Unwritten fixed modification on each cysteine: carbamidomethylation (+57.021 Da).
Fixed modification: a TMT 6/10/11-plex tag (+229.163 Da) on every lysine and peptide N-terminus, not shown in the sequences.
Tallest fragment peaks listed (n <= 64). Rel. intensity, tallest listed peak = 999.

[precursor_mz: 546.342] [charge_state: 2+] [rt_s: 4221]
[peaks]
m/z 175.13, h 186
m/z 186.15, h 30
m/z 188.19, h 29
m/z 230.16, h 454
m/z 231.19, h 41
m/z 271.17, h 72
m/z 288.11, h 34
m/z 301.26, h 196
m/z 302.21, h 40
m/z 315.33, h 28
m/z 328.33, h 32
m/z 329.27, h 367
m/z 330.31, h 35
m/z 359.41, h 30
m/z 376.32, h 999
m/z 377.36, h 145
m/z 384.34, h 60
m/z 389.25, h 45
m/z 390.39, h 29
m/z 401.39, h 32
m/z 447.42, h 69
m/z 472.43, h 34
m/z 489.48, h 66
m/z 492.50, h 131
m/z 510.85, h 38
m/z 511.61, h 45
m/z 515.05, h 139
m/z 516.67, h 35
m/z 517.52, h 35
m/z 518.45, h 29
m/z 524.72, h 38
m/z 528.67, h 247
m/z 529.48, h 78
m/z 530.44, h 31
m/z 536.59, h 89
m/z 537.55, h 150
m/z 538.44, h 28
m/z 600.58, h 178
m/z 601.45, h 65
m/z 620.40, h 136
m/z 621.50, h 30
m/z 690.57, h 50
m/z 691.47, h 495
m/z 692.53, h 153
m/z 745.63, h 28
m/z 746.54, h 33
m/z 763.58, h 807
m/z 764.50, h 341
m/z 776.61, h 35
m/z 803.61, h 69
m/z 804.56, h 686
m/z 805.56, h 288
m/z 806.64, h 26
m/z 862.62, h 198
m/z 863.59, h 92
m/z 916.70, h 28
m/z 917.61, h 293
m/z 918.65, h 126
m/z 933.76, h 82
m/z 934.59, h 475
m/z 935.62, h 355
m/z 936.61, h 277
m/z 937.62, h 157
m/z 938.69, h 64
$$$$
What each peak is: 175.13 (y1), 401.39 (y3), 472.43 (y4), 600.58 (y6), 763.58 (y7), 329.27 (b1), 492.50 (b2), 620.40 (b4), 691.47 (b5), 804.56 (b6), 917.61 (b7), 271.17 (y2-NH3), 384.34 (y3-NH3), 746.54 (y7-NH3), 301.26 (a1), 537.55 (precursor-H2O 2+), 601.45 (y6 isotope), 621.50 (b4 isotope), 692.53 (b5 isotope), 764.50 (y7 isotope), 805.56 (b6 isotope), 918.65 (b7 isotope)
Peptide call: VYGAALLR
P(correct): 99%
Modified residues: only the fixed ones
Theoretical neutral mass: 1090.6702 Da
Explained intensity: 50%
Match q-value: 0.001
Residues the ladder does not order: G3-A4

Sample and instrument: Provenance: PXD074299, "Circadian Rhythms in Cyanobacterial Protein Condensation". Sample from Synechococcus elongatus PCC 7942 = FACHB-805. Cleavage enzyme: trypsin. Setup: Orbitrap Fusion Lumos, CID. Fragments were measured at unit resolution, so match them within 0.5 m/z.